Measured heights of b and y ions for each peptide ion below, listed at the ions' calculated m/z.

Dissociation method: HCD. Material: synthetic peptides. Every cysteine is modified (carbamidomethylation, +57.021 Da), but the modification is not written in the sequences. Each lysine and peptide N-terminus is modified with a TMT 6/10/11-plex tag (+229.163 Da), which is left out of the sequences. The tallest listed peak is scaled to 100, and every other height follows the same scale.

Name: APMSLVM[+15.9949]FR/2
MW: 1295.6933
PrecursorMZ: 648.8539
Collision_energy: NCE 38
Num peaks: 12
175.12 31 y1
301.21 100 b1
322.19 14 y2
398.26 2 b2
469.22 1 y3
529.30 8 b3
616.33 34 b4
729.42 34 b5
768.41 2 y6
828.49 18 b6
975.52 2 b7
996.50 7 y8

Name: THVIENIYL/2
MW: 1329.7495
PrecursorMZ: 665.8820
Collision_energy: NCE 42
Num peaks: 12
132.10 2 y1
295.17 9 y2
331.22 11 b1
340.72 23 b4(2+)
405.24 37 b5(2+)
462.26 20 b6(2+)
468.28 100 b2
518.80 2 b7(2+)
567.35 67 b3
680.43 12 b4
809.47 11 b5
923.51 13 b6

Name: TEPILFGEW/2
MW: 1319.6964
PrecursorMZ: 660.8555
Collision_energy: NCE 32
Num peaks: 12
205.10 47 y1
331.22 4 b1
334.14 13 y2
391.16 2 y3
460.26 23 b2
538.23 2 y4
557.31 8 b3
670.40 66 b4
783.48 100 b5
930.55 33 b6
987.57 26 b7
1116.61 40 b8

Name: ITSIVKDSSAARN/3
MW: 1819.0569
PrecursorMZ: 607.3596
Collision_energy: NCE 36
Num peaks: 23
133.06 7 y1
289.16 3 y2
343.25 32 b1
360.20 2 y3
431.24 3 y4
444.30 9 b2
518.27 3 y5
531.33 14 b3
539.30 5 y8(2+)
550.88 20 b6(2+)
588.83 14 y9(2+)
605.30 75 y6
608.39 100 b7(2+)
644.42 17 b4
645.37 8 y10(2+)
651.91 12 b8(2+)
688.89 13 y11(2+)
695.42 26 b9(2+)
720.33 12 y7
730.94 31 b10(2+)
739.41 56 y12(2+)
766.46 23 b11(2+)
1077.58 3 y8

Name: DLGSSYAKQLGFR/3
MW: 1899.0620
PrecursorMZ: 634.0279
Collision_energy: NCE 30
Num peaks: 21
175.12 100 y1
322.19 8 y2
345.20 84 b1
379.21 17 y3
458.28 27 b2
492.29 8 y4
515.30 10 b3
602.33 24 b4
606.36 10 y8(2+)
620.35 53 y5
640.87 80 b8(2+)
649.87 15 y9(2+)
689.37 28 b5
693.39 7 y10(2+)
704.90 69 b9(2+)
721.90 44 y11(2+)
761.44 57 b10(2+)
778.44 89 y12(2+)
789.95 53 b11(2+)
852.43 11 b6
863.48 48 b12(2+)

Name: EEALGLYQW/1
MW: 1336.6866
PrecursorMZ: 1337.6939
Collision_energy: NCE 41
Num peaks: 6
359.21 37 b1
488.26 100 b2
559.29 68 b3
672.38 31 b4
729.40 52 b5
842.48 6 b6

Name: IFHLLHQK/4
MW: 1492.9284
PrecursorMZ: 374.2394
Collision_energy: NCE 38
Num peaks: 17
314.19 40 b3(2+)
321.20 29 y3(2+)
330.87 1 b6(3+)
343.25 100 b1
370.74 9 b4(2+)
376.28 76 y1
377.74 4 y4(2+)
427.28 2 b5(2+)
490.32 85 b2
502.81 1 y6(2+)
504.33 40 y2
627.38 43 b3
641.39 5 y3
740.47 12 b4
754.48 2 y4
853.55 6 b5
867.56 1 y5

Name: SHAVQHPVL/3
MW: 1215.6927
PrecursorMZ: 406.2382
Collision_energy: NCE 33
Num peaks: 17
132.10 7 y1
227.63 45 b2(2+)
231.17 9 y2
263.15 29 b3(2+)
312.69 15 b4(2+)
317.20 13 b1
328.22 17 y3
376.72 60 b5(2+)
445.25 67 b6(2+)
454.26 51 b2
465.28 4 y4
493.77 2 b7(2+)
525.30 35 b3
624.37 50 b4
692.41 2 y6
752.43 100 b5
889.48 2 b6